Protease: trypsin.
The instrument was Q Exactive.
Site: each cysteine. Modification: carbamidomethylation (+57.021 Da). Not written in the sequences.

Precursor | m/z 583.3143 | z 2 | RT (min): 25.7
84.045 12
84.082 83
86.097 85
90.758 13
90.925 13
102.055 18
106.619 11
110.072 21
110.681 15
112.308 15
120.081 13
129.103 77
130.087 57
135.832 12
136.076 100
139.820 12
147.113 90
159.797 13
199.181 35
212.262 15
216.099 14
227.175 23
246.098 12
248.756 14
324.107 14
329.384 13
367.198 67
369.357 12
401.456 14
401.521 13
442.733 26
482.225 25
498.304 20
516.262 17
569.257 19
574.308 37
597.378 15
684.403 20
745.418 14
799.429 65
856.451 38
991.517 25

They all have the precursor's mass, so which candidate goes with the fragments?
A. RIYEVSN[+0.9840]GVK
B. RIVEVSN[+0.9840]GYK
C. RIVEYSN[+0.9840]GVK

Option B. Matched ions (b and y): 1 for A, 9 for B and 2 for C.

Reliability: 0.99
Explained peaks: 136.076 immonium Y, 147.113 y1, 86.097 immonium L/I, 84.082 immonium K-NH3, 129.103 y1-H2O, 367.198 y3, 799.429 b7, 130.087 y1-NH3, 856.451 b8, 574.308 prec-H2O²⁺, 991.517 y9-H2O, 482.225 y4, 498.304 b4, 684.403 b6, 569.257 y5, 102.055 immonium E, 597.378 b5, 84.045 immonium E-H2O